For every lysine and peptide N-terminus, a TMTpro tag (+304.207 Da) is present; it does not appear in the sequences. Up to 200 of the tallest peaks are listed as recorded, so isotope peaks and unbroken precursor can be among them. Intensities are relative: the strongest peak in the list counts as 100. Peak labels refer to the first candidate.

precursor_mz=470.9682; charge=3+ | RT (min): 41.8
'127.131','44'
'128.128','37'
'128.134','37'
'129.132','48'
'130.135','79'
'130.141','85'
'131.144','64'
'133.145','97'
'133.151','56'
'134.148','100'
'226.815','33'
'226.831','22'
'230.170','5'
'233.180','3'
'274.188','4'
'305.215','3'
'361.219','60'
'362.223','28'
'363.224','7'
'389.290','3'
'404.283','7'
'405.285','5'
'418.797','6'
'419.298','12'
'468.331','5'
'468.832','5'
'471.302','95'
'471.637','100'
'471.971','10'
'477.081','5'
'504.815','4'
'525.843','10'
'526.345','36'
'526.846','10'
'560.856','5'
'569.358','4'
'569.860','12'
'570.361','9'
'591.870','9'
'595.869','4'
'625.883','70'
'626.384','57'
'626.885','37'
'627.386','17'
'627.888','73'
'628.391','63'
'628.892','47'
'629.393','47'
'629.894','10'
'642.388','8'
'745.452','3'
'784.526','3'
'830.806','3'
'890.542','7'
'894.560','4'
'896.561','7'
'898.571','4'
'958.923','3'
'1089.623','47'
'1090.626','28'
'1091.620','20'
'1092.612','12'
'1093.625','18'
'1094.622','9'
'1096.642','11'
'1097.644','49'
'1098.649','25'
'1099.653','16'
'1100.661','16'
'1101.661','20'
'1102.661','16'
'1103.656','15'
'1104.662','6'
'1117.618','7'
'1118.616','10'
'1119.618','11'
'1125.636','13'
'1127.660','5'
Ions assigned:
y2: 274.188
y3: 361.219
b1: 404.283
b2²⁺: 418.797
b3²⁺: 468.331
b4²⁺: 525.843
b5²⁺: 569.358
whole tag: 305.215
reporter: 127.131
reporter: 128.128
reporter: 128.134
reporter: 129.132
reporter: 130.135
reporter: 130.141
reporter: 131.144
reporter: 133.145
reporter: 133.151
reporter: 134.148
y3 isotope: 362.223
y3 2nd isotope: 363.224
b3²⁺ isotope: 468.832
Match: VKVDSVR (almost certain)
PTMs: only the fixed ones; Mass error: -1.7 ppm; Explained intensity: 40%; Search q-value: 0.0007; Source protein: Large ribosomal subunit protein uL23 (rplW, Q6MJ16); Location: 46-52; Measured neutral mass: 1409.883 Da; Stretches of unproven order: V6-R7

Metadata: Source species: Bdellovibrio bacteriovorus HD100. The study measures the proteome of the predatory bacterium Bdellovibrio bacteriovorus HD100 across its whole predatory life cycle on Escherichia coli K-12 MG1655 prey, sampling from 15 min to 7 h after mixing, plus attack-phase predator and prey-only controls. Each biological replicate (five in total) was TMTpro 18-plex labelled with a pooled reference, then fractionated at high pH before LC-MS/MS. The sample: strain: HD100 and K-12 MG1655; material: cell pellet; genotype: wild type; medium: Ca/HEPES buffer. The proteins underwent trypsin digestion. The instrument in this experiment was Orbitrap Fusion Lumos.